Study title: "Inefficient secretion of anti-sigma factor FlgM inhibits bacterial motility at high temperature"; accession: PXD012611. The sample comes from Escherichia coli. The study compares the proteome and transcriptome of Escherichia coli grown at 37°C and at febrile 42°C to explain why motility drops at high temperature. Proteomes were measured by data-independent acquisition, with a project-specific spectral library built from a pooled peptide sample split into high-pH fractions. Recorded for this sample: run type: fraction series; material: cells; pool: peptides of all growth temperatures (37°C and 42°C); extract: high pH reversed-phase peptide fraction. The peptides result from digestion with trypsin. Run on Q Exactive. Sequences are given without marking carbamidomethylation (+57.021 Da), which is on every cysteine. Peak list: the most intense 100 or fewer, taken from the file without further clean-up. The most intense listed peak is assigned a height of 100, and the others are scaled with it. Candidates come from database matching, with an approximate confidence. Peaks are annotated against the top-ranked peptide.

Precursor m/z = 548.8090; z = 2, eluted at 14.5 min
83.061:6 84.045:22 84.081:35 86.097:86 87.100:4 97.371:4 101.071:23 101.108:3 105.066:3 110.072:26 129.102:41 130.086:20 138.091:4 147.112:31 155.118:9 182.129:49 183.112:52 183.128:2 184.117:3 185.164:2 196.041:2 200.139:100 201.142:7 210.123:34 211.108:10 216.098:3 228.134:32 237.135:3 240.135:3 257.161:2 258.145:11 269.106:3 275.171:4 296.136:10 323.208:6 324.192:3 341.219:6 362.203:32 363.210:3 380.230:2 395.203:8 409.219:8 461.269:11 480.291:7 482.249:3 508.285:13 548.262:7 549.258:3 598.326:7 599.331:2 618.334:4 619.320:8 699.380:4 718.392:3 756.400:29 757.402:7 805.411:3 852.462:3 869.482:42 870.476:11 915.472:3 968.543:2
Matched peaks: a2 = 200.139 | L/I immonium = 86.097 | y8 = 869.482 | y1-18 = 129.102 | K-17 immonium = 84.081 | b2-18 = 210.123 | b2 = 228.134 | y3 = 362.203 | y1 = 147.112 | y7 = 756.400 | H immonium = 110.072 | a1 = 101.071 | Q-17 immonium = 84.045 | y1-17 = 130.086 | y4 = 461.269 | y2-17 = 258.145 | int GTH = 296.136 | b2-17 = 211.108 | int GTHV = 395.203 | int LGTH = 409.219 | b6-17 = 619.320 | a2 M+1 = 201.142 | y7 M+1 = 757.402 | y5 = 598.326 | b3 = 341.219 | b3-18 = 323.208 | y2 = 275.171 | L/I immonium M+1 = 87.100 | b6-18 = 618.334 | y6 = 699.380 | int SQ = 216.098 | b3-17 = 324.192 | b7-17 = 718.392 | K immonium = 101.108 | y8-17 = 852.462 | b8-17 = 805.411 | int HV = 237.135 | y2-18 = 257.161 | b4-18 = 380.230 | y9 = 968.543 | y5 M+1 = 599.331
Ranking:
1. QVLGTHVSQK: high
Modifications: none
Elemental formula: C47H81N15O15
Explained intensity: 78%
Bond coverage: 9 of 9
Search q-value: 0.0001
Neutral mass: 1095.603 Da
Stretches of unproven order: none